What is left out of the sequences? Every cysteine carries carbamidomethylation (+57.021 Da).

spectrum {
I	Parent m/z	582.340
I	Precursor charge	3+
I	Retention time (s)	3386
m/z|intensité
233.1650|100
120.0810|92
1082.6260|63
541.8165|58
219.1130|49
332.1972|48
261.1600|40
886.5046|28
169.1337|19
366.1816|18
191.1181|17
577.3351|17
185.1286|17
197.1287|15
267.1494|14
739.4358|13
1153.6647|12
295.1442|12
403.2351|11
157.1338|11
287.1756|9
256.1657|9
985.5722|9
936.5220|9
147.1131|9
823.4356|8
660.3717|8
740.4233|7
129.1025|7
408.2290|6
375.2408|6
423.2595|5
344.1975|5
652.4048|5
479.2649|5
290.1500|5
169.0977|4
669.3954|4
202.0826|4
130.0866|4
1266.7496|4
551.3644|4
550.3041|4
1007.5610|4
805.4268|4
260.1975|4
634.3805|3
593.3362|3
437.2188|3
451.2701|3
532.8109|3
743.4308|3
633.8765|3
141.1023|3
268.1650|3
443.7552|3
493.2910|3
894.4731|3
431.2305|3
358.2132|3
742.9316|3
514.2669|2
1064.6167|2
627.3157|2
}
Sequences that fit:
1. IFFALAPVFSTKYLK, probability 99%
PTMs: none; Backbone bonds with an ion: 12 of 14; Order not fixed by the main ion series: I1-F2, T11-K12
Assignments: [(233.17, "a(2)"), (120.08, "Imm-F"), (1082.63, "y(9)"), (541.82, "y(9)++"), (219.11, "internal FA"), (332.20, "internal FAL"), (261.16, "b(2)"), (886.50, "y(7)"), (169.13, "internal PV-CO"), (366.18, "internal FFA"), (191.12, "internal FA-CO"), (577.34, "y(10)++"), (185.13, "internal AL"), (197.13, "internal PV"), (267.15, "internal FF-CO"), (739.44, "y(6)"), (1153.66, "y(10)"), (295.14, "internal FF"), (403.24, "internal FALA"), (157.13, "internal AL-CO"), (256.17, "internal ALA"), (985.57, "y(8)"), (147.11, "y(1)"), (660.37, "internal PVFSTK"), (129.10, "y(1)-H2O"), (408.23, "b(3)"), (423.26, "y(3)"), (344.20, "internal PVF"), (652.40, "y(5)"), (479.26, "b(4)"), (169.10, "internal AP"), (669.40, "y(12)++"), (130.09, "y(1)-NH3"), (1266.75, "y(11)"), (260.20, "y(2)"), (634.38, "y(11)++ M+1"), (451.27, "a(4)"), (532.81, "y(9)-H2O++"), (743.43, "y(13)++ M+1"), (633.88, "y(11)++"), (141.10, "internal AP-CO"), (268.17, "internal APV"), (443.76, "y(7)++"), (493.29, "y(8)++"), (431.23, "internal PVFS"), (742.93, "y(13)++"), (1064.62, "y(9)-H2O")]

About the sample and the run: The sample: run type: standard. Fragmentation by HCD. No biological sample was used; the peptides were synthesised.